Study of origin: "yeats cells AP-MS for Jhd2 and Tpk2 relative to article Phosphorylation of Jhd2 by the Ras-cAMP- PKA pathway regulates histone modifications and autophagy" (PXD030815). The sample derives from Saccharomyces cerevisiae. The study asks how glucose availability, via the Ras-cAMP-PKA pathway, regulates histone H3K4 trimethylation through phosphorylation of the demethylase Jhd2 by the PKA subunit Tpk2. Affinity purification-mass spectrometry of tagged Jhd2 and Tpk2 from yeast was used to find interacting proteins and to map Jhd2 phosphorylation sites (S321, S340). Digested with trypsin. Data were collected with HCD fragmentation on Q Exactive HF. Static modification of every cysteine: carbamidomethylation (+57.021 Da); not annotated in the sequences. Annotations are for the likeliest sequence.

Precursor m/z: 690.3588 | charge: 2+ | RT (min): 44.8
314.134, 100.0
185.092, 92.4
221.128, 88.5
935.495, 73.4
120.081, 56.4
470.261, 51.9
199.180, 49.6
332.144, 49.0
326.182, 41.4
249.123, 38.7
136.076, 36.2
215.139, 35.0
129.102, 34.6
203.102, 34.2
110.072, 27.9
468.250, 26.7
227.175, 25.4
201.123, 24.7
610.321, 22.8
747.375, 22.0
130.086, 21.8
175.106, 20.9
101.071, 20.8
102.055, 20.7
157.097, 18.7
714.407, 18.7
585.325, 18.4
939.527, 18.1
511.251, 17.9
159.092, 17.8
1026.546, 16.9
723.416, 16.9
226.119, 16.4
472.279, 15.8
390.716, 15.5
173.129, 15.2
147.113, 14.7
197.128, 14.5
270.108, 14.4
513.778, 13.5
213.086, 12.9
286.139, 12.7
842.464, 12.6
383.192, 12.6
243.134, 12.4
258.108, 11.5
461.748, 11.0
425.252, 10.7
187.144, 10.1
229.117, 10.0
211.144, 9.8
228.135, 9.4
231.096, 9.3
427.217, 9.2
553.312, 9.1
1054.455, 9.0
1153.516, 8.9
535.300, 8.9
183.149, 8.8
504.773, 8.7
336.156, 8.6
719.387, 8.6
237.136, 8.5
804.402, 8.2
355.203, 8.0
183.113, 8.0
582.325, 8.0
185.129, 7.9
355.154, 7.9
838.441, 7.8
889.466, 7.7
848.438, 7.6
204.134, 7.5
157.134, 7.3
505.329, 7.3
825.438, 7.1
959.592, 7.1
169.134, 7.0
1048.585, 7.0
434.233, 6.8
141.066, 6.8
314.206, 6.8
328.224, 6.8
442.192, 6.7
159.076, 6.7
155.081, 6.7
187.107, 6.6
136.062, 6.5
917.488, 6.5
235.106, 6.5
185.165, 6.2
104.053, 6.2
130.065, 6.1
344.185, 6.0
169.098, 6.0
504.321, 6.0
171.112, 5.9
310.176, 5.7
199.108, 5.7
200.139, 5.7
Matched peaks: 326.182 [y3+ +HGL], 425.252 [y4+ +V], 553.312 [y5+ +Q], 723.416 [y7+ +GI], 838.441 [y8+ +D], 935.495 [y9+ +P], 468.250 [y9++], 1048.585 [y10+ +L], 203.102 [b2+ +TT], 332.144 [b3+ +E], 171.112 [y2-H2O+], 917.488 [y9-H2O+], 185.092 [b2-H2O+], 314.134 [b3-H2O+], 427.217 [b4-H2O+], 175.106 [a2+], 270.108 [int(PDG)], 286.139 [int(DGI)], 383.192 [int(LPDG)], 511.251 [int(PDGIQ)], 610.321 [int(PDGIQV)], 101.071 [immonium Q], 102.055 [immonium E], 110.072 [immonium H]
Best candidate: TTELPDGIQVHGL
Chance of being right: 0.99
Modifications: none; Chemical formula: C60H98N16O21; Precursor mass error: -4.5 ppm; Matched intensity: 37%; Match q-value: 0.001; Protein match: Pentafunctional AROM polypeptide (ARO1, P08566); Species: Saccharomyces cerevisiae; Measured neutral mass: 1378.703 Da